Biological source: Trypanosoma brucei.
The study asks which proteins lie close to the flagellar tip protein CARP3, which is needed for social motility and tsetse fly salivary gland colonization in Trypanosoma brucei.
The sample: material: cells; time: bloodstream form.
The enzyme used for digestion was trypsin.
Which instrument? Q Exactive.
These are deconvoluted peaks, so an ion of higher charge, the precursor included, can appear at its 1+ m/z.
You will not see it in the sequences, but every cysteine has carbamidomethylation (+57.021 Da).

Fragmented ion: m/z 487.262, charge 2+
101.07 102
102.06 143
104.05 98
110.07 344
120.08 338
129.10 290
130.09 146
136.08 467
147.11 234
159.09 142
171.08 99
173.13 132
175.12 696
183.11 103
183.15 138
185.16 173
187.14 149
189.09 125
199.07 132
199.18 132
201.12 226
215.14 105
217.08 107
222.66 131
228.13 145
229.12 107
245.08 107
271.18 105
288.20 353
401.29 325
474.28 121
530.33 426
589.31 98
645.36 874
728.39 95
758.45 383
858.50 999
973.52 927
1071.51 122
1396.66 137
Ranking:
- DLRDWIR (high, 99%)
PTMs: none
Elemental formula: C43H68N14O12
Intensity explained: 38%
Bonds covered: 6 of 6
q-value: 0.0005
Residues whose order the peaks leave open: none
Fragment annotation:
101.07 102 ?
102.06 143 ?
104.05 98 ?
110.07 344 ?
120.08 338 ?
129.10 290 ?
130.09 146 ?
136.08 467 ?
147.11 234 ?
159.09 142 W immonium
171.08 99 ?
173.13 132 ?
175.12 696 y1
183.11 103 ?
183.15 138 ?
185.16 173 ?
187.14 149 ?
189.09 125 ?
199.07 132 ?
199.18 132 ?
201.12 226 a2
215.14 105 ?
217.08 107 ?
222.66 131 ?
228.13 145 ?
229.12 107 b2
245.08 107 ?
271.18 105 y2-NH3
288.20 353 y2
401.29 325 ?
474.28 121 y3
530.33 426 ?
589.31 98 y4
645.36 874 ?
728.39 95 y5-NH3
758.45 383 ?
858.50 999 y6
973.52 927 prec
1071.51 122 ?
1396.66 137 ?